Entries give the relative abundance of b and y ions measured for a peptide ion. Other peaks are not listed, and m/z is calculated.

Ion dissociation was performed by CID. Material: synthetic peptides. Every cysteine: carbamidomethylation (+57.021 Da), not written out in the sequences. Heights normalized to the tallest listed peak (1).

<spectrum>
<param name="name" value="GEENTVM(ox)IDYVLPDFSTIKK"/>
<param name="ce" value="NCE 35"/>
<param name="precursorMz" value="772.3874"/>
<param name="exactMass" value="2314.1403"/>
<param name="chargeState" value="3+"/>
<data>
  <ion productMz="316.114" I="0.04" annotation="b3"/>
  <ion productMz="362.224" I="0.03" annotation="y6²⁺"/>
  <ion productMz="430.157" I="0.03" annotation="b4"/>
  <ion productMz="468.263" I="0.22" annotation="y8²⁺"/>
  <ion productMz="524.805" I="0.12" annotation="y9²⁺"/>
  <ion productMz="531.205" I="0.08" annotation="b5"/>
  <ion productMz="574.340" I="0.02" annotation="y10²⁺"/>
  <ion productMz="576.372" I="0.04" annotation="y5"/>
  <ion productMz="630.273" I="0.05" annotation="b6"/>
  <ion productMz="655.871" I="0.07" annotation="y11²⁺"/>
  <ion productMz="713.385" I="0.10" annotation="y12²⁺"/>
  <ion productMz="723.440" I="0.06" annotation="y6"/>
  <ion productMz="838.467" I="0.02" annotation="y7"/>
  <ion productMz="843.445" I="1.00" annotation="y14²⁺"/>
  <ion productMz="890.392" I="0.02" annotation="b8"/>
  <ion productMz="892.979" I="0.84" annotation="y15²⁺"/>
  <ion productMz="935.520" I="0.33" annotation="y8"/>
  <ion productMz="943.503" I="0.43" annotation="y16²⁺"/>
  <ion productMz="1000.524" I="0.76" annotation="y17²⁺"/>
  <ion productMz="1048.604" I="0.09" annotation="y9"/>
  <ion productMz="1065.045" I="0.63" annotation="y18²⁺"/>
  <ion productMz="1147.672" I="0.01" annotation="y10"/>
  <ion productMz="1267.551" I="0.04" annotation="b11"/>
  <ion productMz="1310.735" I="0.02" annotation="y11"/>
  <ion productMz="1380.635" I="0.02" annotation="b12"/>
</data>
</spectrum>

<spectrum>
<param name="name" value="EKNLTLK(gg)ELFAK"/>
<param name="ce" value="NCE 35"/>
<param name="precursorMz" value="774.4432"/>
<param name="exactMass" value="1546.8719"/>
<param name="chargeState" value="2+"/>
<data>
  <ion productMz="218.150" I="0.01" annotation="y2"/>
  <ion productMz="258.145" I="0.06" annotation="b2"/>
  <ion productMz="350.205" I="0.02" annotation="b6²⁺"/>
  <ion productMz="365.218" I="0.29" annotation="y3"/>
  <ion productMz="372.188" I="0.17" annotation="b3"/>
  <ion productMz="425.245" I="0.02" annotation="y6²⁺"/>
  <ion productMz="471.274" I="0.03" annotation="b7²⁺"/>
  <ion productMz="478.302" I="0.26" annotation="y4"/>
  <ion productMz="485.272" I="0.13" annotation="b4"/>
  <ion productMz="532.311" I="0.06" annotation="y8²⁺"/>
  <ion productMz="586.320" I="0.10" annotation="b5"/>
  <ion productMz="588.853" I="0.11" annotation="y9²⁺"/>
  <ion productMz="592.338" I="0.03" annotation="b9²⁺"/>
  <ion productMz="607.345" I="0.42" annotation="y5"/>
  <ion productMz="645.874" I="0.26" annotation="y10²⁺"/>
  <ion productMz="665.872" I="0.11" annotation="b10²⁺"/>
  <ion productMz="699.404" I="0.26" annotation="b6"/>
  <ion productMz="701.390" I="0.12" annotation="b11²⁺"/>
  <ion productMz="709.922" I="0.37" annotation="y11²⁺"/>
  <ion productMz="849.483" I="0.65" annotation="y6"/>
  <ion productMz="941.541" I="0.12" annotation="b7"/>
  <ion productMz="962.567" I="0.68" annotation="y7"/>
  <ion productMz="1063.615" I="1.00" annotation="y8"/>
  <ion productMz="1070.584" I="0.12" annotation="b8"/>
  <ion productMz="1176.699" I="0.43" annotation="y9"/>
  <ion productMz="1183.668" I="0.24" annotation="b9"/>
  <ion productMz="1290.742" I="0.53" annotation="y10"/>
  <ion productMz="1330.737" I="0.20" annotation="b10"/>
  <ion productMz="1401.774" I="0.19" annotation="b11"/>
</data>
</spectrum>

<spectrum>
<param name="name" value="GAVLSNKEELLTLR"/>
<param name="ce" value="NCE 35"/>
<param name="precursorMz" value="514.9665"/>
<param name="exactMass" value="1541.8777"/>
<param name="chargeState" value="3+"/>
<data>
  <ion productMz="175.119" I="0.04" annotation="y1"/>
  <ion productMz="228.134" I="0.18" annotation="b3"/>
  <ion productMz="251.671" I="0.04" annotation="y4²⁺"/>
  <ion productMz="288.203" I="0.20" annotation="y2"/>
  <ion productMz="308.213" I="0.10" annotation="y5²⁺"/>
  <ion productMz="335.698" I="0.01" annotation="b7²⁺"/>
  <ion productMz="341.218" I="0.15" annotation="b4"/>
  <ion productMz="372.734" I="0.03" annotation="y6²⁺"/>
  <ion productMz="389.251" I="1.00" annotation="y3"/>
  <ion productMz="400.219" I="0.07" annotation="b8²⁺"/>
  <ion productMz="428.250" I="0.06" annotation="b5"/>
  <ion productMz="437.256" I="0.03" annotation="y7²⁺"/>
  <ion productMz="464.740" I="0.44" annotation="b9²⁺"/>
  <ion productMz="501.303" I="0.02" annotation="y8²⁺"/>
  <ion productMz="502.335" I="0.86" annotation="y4"/>
  <ion productMz="521.282" I="0.25" annotation="b10²⁺"/>
  <ion productMz="542.293" I="0.04" annotation="b6"/>
  <ion productMz="558.325" I="0.12" annotation="y9²⁺"/>
  <ion productMz="577.824" I="0.86" annotation="b11²⁺"/>
  <ion productMz="601.841" I="0.57" annotation="y10²⁺"/>
  <ion productMz="615.419" I="0.22" annotation="y5"/>
  <ion productMz="628.348" I="0.23" annotation="b12²⁺"/>
  <ion productMz="658.383" I="0.38" annotation="y11²⁺"/>
  <ion productMz="670.388" I="0.04" annotation="b7"/>
  <ion productMz="684.890" I="0.02" annotation="b13²⁺"/>
  <ion productMz="707.917" I="0.11" annotation="y12²⁺"/>
  <ion productMz="744.461" I="0.08" annotation="y6"/>
  <ion productMz="799.431" I="0.07" annotation="b8"/>
  <ion productMz="928.473" I="0.23" annotation="b9"/>
  <ion productMz="1041.557" I="0.15" annotation="b10"/>
</data>
</spectrum>

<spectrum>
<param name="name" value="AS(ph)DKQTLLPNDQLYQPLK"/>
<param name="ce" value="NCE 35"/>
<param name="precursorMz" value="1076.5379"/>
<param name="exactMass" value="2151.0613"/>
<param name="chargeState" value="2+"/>
<data>
  <ion productMz="357.250" I="0.08" annotation="y3"/>
  <ion productMz="485.308" I="0.04" annotation="y4"/>
  <ion productMz="648.372" I="0.04" annotation="y5"/>
  <ion productMz="664.864" I="0.02" annotation="y11²⁺"/>
  <ion productMz="761.456" I="0.03" annotation="y6"/>
  <ion productMz="824.355" I="0.05" annotation="b7"/>
  <ion productMz="889.514" I="0.21" annotation="y7"/>
  <ion productMz="900.007" I="0.07" annotation="y15²⁺"/>
  <ion productMz="937.439" I="0.08" annotation="b8"/>
  <ion productMz="946.943" I="0.01" annotation="b16²⁺"/>
  <ion productMz="957.520" I="0.06" annotation="y16²⁺"/>
  <ion productMz="1003.485" I="0.06" annotation="b17²⁺"/>
  <ion productMz="1004.541" I="0.10" annotation="y8"/>
  <ion productMz="1034.492" I="0.04" annotation="b9"/>
  <ion productMz="1041.019" I="0.02" annotation="y17²⁺"/>
  <ion productMz="1118.584" I="0.01" annotation="y9"/>
  <ion productMz="1148.535" I="0.01" annotation="b10"/>
  <ion productMz="1215.637" I="1.00" annotation="y10"/>
  <ion productMz="1263.562" I="0.04" annotation="b11"/>
  <ion productMz="1328.721" I="0.38" annotation="y11"/>
  <ion productMz="1441.805" I="0.06" annotation="y12"/>
  <ion productMz="1542.853" I="0.07" annotation="y13"/>
  <ion productMz="1670.911" I="0.04" annotation="y14"/>
  <ion productMz="1795.826" I="0.03" annotation="b15"/>
</data>
</spectrum>

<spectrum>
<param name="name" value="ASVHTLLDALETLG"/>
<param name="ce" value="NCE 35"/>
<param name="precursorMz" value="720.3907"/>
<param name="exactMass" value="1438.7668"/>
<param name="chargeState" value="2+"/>
<data>
  <ion productMz="290.171" I="0.04" annotation="y3"/>
  <ion productMz="395.204" I="0.02" annotation="b4"/>
  <ion productMz="419.214" I="0.06" annotation="y4"/>
  <ion productMz="511.287" I="0.04" annotation="b10²⁺"/>
  <ion productMz="532.298" I="0.06" annotation="y5"/>
  <ion productMz="575.809" I="0.10" annotation="b11²⁺"/>
  <ion productMz="591.822" I="0.08" annotation="y11²⁺"/>
  <ion productMz="603.335" I="0.08" annotation="y6"/>
  <ion productMz="609.336" I="0.20" annotation="b6"/>
  <ion productMz="626.333" I="1.00" annotation="b12²⁺"/>
  <ion productMz="682.875" I="0.78" annotation="b13²⁺"/>
  <ion productMz="684.872" I="0.06" annotation="y13²⁺"/>
  <ion productMz="837.446" I="0.06" annotation="b8"/>
  <ion productMz="908.484" I="0.06" annotation="b9"/>
  <ion productMz="1021.568" I="0.18" annotation="b10"/>
  <ion productMz="1150.610" I="0.16" annotation="b11"/>
  <ion productMz="1251.658" I="0.14" annotation="b12"/>
</data>
</spectrum>

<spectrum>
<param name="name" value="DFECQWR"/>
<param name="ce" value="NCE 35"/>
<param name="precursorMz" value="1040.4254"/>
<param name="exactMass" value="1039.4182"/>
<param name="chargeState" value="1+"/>
<data>
  <ion productMz="392.145" I="0.01" annotation="b3"/>
  <ion productMz="552.176" I="0.01" annotation="b4"/>
  <ion productMz="649.287" I="0.23" annotation="y4"/>
  <ion productMz="680.234" I="0.01" annotation="b5"/>
  <ion productMz="778.330" I="0.02" annotation="y5"/>
  <ion productMz="866.314" I="0.03" annotation="b6"/>
  <ion productMz="925.398" I="1.00" annotation="y6"/>
</data>
</spectrum>

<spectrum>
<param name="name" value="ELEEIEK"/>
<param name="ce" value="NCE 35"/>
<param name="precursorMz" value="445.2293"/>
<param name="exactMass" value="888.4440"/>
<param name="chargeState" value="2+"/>
<data>
  <ion productMz="147.113" I="0.31" annotation="y1"/>
  <ion productMz="243.134" I="0.04" annotation="b2"/>
  <ion productMz="259.645" I="0.01" annotation="y4²⁺"/>
  <ion productMz="276.155" I="1.00" annotation="y2"/>
  <ion productMz="324.166" I="0.14" annotation="y5²⁺"/>
  <ion productMz="372.177" I="0.03" annotation="b3"/>
  <ion productMz="389.239" I="0.76" annotation="y3"/>
  <ion productMz="501.219" I="0.04" annotation="b4"/>
  <ion productMz="518.282" I="0.88" annotation="y4"/>
  <ion productMz="647.325" I="0.39" annotation="y5"/>
</data>
</spectrum>

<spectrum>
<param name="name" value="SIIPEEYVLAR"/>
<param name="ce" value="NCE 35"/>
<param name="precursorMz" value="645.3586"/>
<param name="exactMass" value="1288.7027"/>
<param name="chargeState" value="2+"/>
<data>
  <ion productMz="201.123" I="0.09" annotation="b2"/>
  <ion productMz="246.156" I="0.02" annotation="y2"/>
  <ion productMz="314.207" I="0.21" annotation="b3"/>
  <ion productMz="359.240" I="0.02" annotation="y3"/>
  <ion productMz="458.309" I="0.01" annotation="y4"/>
  <ion productMz="488.759" I="0.84" annotation="y8²⁺"/>
  <ion productMz="545.301" I="0.40" annotation="y9²⁺"/>
  <ion productMz="621.372" I="0.02" annotation="y5"/>
  <ion productMz="750.414" I="0.03" annotation="y6"/>
  <ion productMz="879.457" I="0.01" annotation="y7"/>
  <ion productMz="931.477" I="0.02" annotation="b8"/>
  <ion productMz="976.510" I="1.00" annotation="y8"/>
  <ion productMz="1044.561" I="0.02" annotation="b9"/>
  <ion productMz="1089.594" I="0.10" annotation="y9"/>
  <ion productMz="1115.598" I="0.01" annotation="b10"/>
</data>
</spectrum>

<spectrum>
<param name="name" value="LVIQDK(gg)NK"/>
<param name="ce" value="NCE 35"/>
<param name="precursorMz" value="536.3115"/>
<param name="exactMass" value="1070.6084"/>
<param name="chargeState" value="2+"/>
<data>
  <ion productMz="213.160" I="0.31" annotation="b2"/>
  <ion productMz="261.156" I="0.03" annotation="y2"/>
  <ion productMz="326.244" I="0.07" annotation="b3"/>
  <ion productMz="373.693" I="0.02" annotation="y5²⁺"/>
  <ion productMz="430.235" I="1.00" annotation="y6²⁺"/>
  <ion productMz="454.302" I="0.06" annotation="b4"/>
  <ion productMz="463.259" I="0.01" annotation="b7²⁺"/>
  <ion productMz="479.769" I="0.13" annotation="y7²⁺"/>
  <ion productMz="503.294" I="0.17" annotation="y3"/>
  <ion productMz="569.329" I="0.07" annotation="b5"/>
  <ion productMz="618.321" I="0.27" annotation="y4"/>
  <ion productMz="746.379" I="0.42" annotation="y5"/>
  <ion productMz="811.467" I="0.05" annotation="b6"/>
  <ion productMz="859.463" I="0.68" annotation="y6"/>
  <ion productMz="925.510" I="0.04" annotation="b7"/>
  <ion productMz="958.532" I="0.02" annotation="y7"/>
</data>
</spectrum>

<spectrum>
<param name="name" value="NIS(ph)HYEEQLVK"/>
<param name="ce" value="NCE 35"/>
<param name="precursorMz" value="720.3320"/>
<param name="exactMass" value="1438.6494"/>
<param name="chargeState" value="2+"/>
<data>
  <ion productMz="246.181" I="0.01" annotation="y2"/>
  <ion productMz="348.131" I="0.02" annotation="b5²⁺"/>
  <ion productMz="359.265" I="0.02" annotation="y3"/>
  <ion productMz="395.133" I="0.02" annotation="b3"/>
  <ion productMz="487.324" I="0.05" annotation="y4"/>
  <ion productMz="523.269" I="0.11" annotation="y8²⁺"/>
  <ion productMz="532.192" I="0.06" annotation="b4"/>
  <ion productMz="541.203" I="0.03" annotation="b8²⁺"/>
  <ion productMz="597.745" I="0.06" annotation="b9²⁺"/>
  <ion productMz="606.768" I="0.10" annotation="y9²⁺"/>
  <ion productMz="616.366" I="0.07" annotation="y5"/>
  <ion productMz="647.279" I="0.01" annotation="b10²⁺"/>
  <ion productMz="663.310" I="1.00" annotation="y10²⁺"/>
  <ion productMz="695.255" I="0.02" annotation="b5"/>
  <ion productMz="745.409" I="0.04" annotation="y6"/>
  <ion productMz="824.297" I="0.03" annotation="b6"/>
  <ion productMz="908.472" I="0.07" annotation="y7"/>
  <ion productMz="953.340" I="0.03" annotation="b7"/>
  <ion productMz="1045.531" I="0.08" annotation="y8"/>
  <ion productMz="1081.399" I="0.03" annotation="b8"/>
  <ion productMz="1194.483" I="0.02" annotation="b9"/>
  <ion productMz="1212.530" I="0.04" annotation="y9"/>
  <ion productMz="1293.551" I="0.04" annotation="b10"/>
</data>
</spectrum>

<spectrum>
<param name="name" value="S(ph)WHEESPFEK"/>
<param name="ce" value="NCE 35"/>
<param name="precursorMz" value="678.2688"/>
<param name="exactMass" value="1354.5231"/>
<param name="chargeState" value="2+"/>
<data>
  <ion productMz="276.155" I="0.06" annotation="y2"/>
  <ion productMz="304.158" I="0.01" annotation="y5²⁺"/>
  <ion productMz="354.085" I="0.02" annotation="b2"/>
  <ion productMz="375.118" I="0.04" annotation="b5²⁺"/>
  <ion productMz="418.634" I="0.04" annotation="b6²⁺"/>
  <ion productMz="423.224" I="0.02" annotation="y3"/>
  <ion productMz="433.201" I="0.02" annotation="y7²⁺"/>
  <ion productMz="491.144" I="0.11" annotation="b3"/>
  <ion productMz="501.730" I="1.00" annotation="y8²⁺"/>
  <ion productMz="520.277" I="0.26" annotation="y4"/>
  <ion productMz="594.770" I="0.64" annotation="y9²⁺"/>
  <ion productMz="605.216" I="0.12" annotation="b9²⁺"/>
  <ion productMz="607.309" I="0.41" annotation="y5"/>
  <ion productMz="620.186" I="0.47" annotation="b4"/>
  <ion productMz="736.351" I="0.26" annotation="y6"/>
  <ion productMz="749.229" I="0.14" annotation="b5"/>
  <ion productMz="836.261" I="0.08" annotation="b6"/>
  <ion productMz="865.394" I="0.85" annotation="y7"/>
  <ion productMz="933.314" I="0.02" annotation="b7"/>
  <ion productMz="1002.453" I="0.11" annotation="y8"/>
  <ion productMz="1080.382" I="0.05" annotation="b8"/>
  <ion productMz="1209.425" I="0.07" annotation="b9"/>
</data>
</spectrum>

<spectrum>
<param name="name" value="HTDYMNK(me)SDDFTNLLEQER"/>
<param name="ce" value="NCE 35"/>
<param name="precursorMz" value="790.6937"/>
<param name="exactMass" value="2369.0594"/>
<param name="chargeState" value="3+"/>
<data>
  <ion productMz="239.114" I="0.05" annotation="b2"/>
  <ion productMz="304.162" I="0.03" annotation="y2"/>
  <ion productMz="354.141" I="0.06" annotation="b3"/>
  <ion productMz="432.220" I="0.16" annotation="y3"/>
  <ion productMz="452.703" I="0.02" annotation="b7²⁺"/>
  <ion productMz="496.219" I="0.05" annotation="b8²⁺"/>
  <ion productMz="501.764" I="0.02" annotation="y8²⁺"/>
  <ion productMz="517.204" I="0.02" annotation="b4"/>
  <ion productMz="553.732" I="0.28" annotation="b9²⁺"/>
  <ion productMz="561.263" I="0.33" annotation="y4"/>
  <ion productMz="575.299" I="0.02" annotation="y9²⁺"/>
  <ion productMz="611.246" I="0.54" annotation="b10²⁺"/>
  <ion productMz="648.245" I="0.04" annotation="b5"/>
  <ion productMz="674.347" I="0.49" annotation="y5"/>
  <ion productMz="684.780" I="0.13" annotation="b11²⁺"/>
  <ion productMz="690.326" I="0.03" annotation="y11²⁺"/>
  <ion productMz="733.842" I="0.02" annotation="y12²⁺"/>
  <ion productMz="735.304" I="0.15" annotation="b12²⁺"/>
  <ion productMz="762.288" I="0.11" annotation="b6"/>
  <ion productMz="787.431" I="0.04" annotation="y6"/>
  <ion productMz="804.897" I="0.02" annotation="y13²⁺"/>
  <ion productMz="848.867" I="0.40" annotation="b14²⁺"/>
  <ion productMz="861.918" I="0.05" annotation="y14²⁺"/>
  <ion productMz="901.474" I="0.29" annotation="y7"/>
  <ion productMz="904.398" I="0.04" annotation="b7"/>
  <ion productMz="905.409" I="0.11" annotation="b15²⁺"/>
  <ion productMz="927.439" I="0.10" annotation="y15²⁺"/>
  <ion productMz="969.931" I="0.11" annotation="b16²⁺"/>
  <ion productMz="991.430" I="0.02" annotation="b8"/>
  <ion productMz="1002.521" I="0.21" annotation="y8"/>
  <ion productMz="1008.970" I="0.68" annotation="y16²⁺"/>
  <ion productMz="1033.960" I="0.03" annotation="b17²⁺"/>
  <ion productMz="1066.484" I="1.00" annotation="y17²⁺"/>
  <ion productMz="1098.481" I="0.15" annotation="b18²⁺"/>
  <ion productMz="1106.457" I="0.02" annotation="b9"/>
  <ion productMz="1117.008" I="0.91" annotation="y18²⁺"/>
  <ion productMz="1149.590" I="0.71" annotation="y9"/>
  <ion productMz="1221.484" I="0.02" annotation="b10"/>
  <ion productMz="1264.617" I="0.25" annotation="y10"/>
  <ion productMz="1368.552" I="0.02" annotation="b11"/>
  <ion productMz="1379.644" I="0.05" annotation="y11"/>
  <ion productMz="1466.676" I="0.06" annotation="y12"/>
</data>
</spectrum>

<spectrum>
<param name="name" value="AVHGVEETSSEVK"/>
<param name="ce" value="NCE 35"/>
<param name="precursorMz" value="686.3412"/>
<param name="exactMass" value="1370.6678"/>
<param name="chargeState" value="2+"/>
<data>
  <ion productMz="246.181" I="0.03" annotation="y2"/>
  <ion productMz="308.172" I="0.07" annotation="b3"/>
  <ion productMz="365.193" I="0.04" annotation="b4"/>
  <ion productMz="464.262" I="0.06" annotation="b5"/>
  <ion productMz="549.288" I="0.02" annotation="y5"/>
  <ion productMz="593.304" I="0.03" annotation="b6"/>
  <ion productMz="601.288" I="1.00" annotation="y11²⁺"/>
  <ion productMz="650.336" I="0.06" annotation="y6"/>
  <ion productMz="722.347" I="0.02" annotation="b7"/>
  <ion productMz="779.378" I="0.05" annotation="y7"/>
  <ion productMz="823.394" I="0.01" annotation="b8"/>
  <ion productMz="908.421" I="0.15" annotation="y8"/>
  <ion productMz="910.427" I="0.01" annotation="b9"/>
  <ion productMz="1007.489" I="0.06" annotation="y9"/>
  <ion productMz="1064.511" I="0.28" annotation="y10"/>
  <ion productMz="1126.501" I="0.05" annotation="b11"/>
  <ion productMz="1201.570" I="0.02" annotation="y11"/>
  <ion productMz="1225.570" I="0.03" annotation="b12"/>
</data>
</spectrum>

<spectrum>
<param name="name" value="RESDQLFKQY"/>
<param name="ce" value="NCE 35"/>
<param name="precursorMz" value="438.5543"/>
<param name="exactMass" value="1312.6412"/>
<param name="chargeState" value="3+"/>
<data>
  <ion productMz="182.081" I="0.44" annotation="y1"/>
  <ion productMz="187.095" I="0.02" annotation="b3²⁺"/>
  <ion productMz="244.609" I="0.01" annotation="b4²⁺"/>
  <ion productMz="286.151" I="0.04" annotation="b2"/>
  <ion productMz="293.155" I="0.44" annotation="y4²⁺"/>
  <ion productMz="308.638" I="0.36" annotation="b5²⁺"/>
  <ion productMz="310.140" I="0.20" annotation="y2"/>
  <ion productMz="349.697" I="0.27" annotation="y5²⁺"/>
  <ion productMz="365.180" I="0.54" annotation="b6²⁺"/>
  <ion productMz="373.183" I="0.10" annotation="b3"/>
  <ion productMz="413.727" I="0.04" annotation="y6²⁺"/>
  <ion productMz="471.240" I="0.02" annotation="y7²⁺"/>
  <ion productMz="488.210" I="0.14" annotation="b4"/>
  <ion productMz="502.762" I="0.23" annotation="b8²⁺"/>
  <ion productMz="514.756" I="0.01" annotation="y8²⁺"/>
  <ion productMz="566.791" I="0.76" annotation="b9²⁺"/>
  <ion productMz="579.277" I="0.02" annotation="y9²⁺"/>
  <ion productMz="585.303" I="1.00" annotation="y4"/>
  <ion productMz="616.269" I="0.76" annotation="b5"/>
  <ion productMz="698.387" I="0.26" annotation="y5"/>
  <ion productMz="729.353" I="0.16" annotation="b6"/>
  <ion productMz="876.421" I="0.03" annotation="b7"/>
  <ion productMz="1004.516" I="0.05" annotation="b8"/>
</data>
</spectrum>